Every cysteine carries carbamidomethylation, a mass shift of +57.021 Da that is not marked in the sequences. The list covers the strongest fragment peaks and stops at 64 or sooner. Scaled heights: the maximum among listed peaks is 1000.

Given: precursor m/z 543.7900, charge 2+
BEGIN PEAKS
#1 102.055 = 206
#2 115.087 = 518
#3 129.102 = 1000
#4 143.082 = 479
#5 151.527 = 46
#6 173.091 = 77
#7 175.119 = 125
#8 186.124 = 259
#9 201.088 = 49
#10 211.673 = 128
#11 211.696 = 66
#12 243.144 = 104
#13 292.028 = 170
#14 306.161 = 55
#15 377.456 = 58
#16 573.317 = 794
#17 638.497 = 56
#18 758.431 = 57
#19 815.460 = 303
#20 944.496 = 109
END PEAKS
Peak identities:
- 175.119: y1
- 306.161: y2
- 573.317: y5
- 758.431: y7
- 815.460: y8
- 944.496: y9
- 143.082: b2
- 115.087: a2
- 173.091: int AE-CO
- 186.124: int GK
- 201.088: int AE
- 243.144: int GGK
- 102.055: imm E
Call: AAEGGKPGIMR
How sure: near certain, 99%
Error: +0.3 ppm; Matched intensity: 67%; Backbone bonds with an ion: 6 of 10; From protein: DUF5666 domain-containing protein (H16_A0496, Q0KEC5); Location: 116-126; Precursor neutral mass: 1085.565 Da

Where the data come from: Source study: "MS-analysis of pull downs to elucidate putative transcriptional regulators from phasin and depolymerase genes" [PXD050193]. Sampled organism(s): Cupriavidus necator H16. The sample: strain: Re2058/pCB113 (derived from H16); material: promoter pull-down eluate from crude protein extract; medium: mineral salts medium with canola oil and urea; treatment: promoter DNA pull-down. enzyme=trypsin. Source instrument: Q Exactive HF. Multiply charged fragments may be listed at their singly charged m/z, since the data were charge-deconvoluted.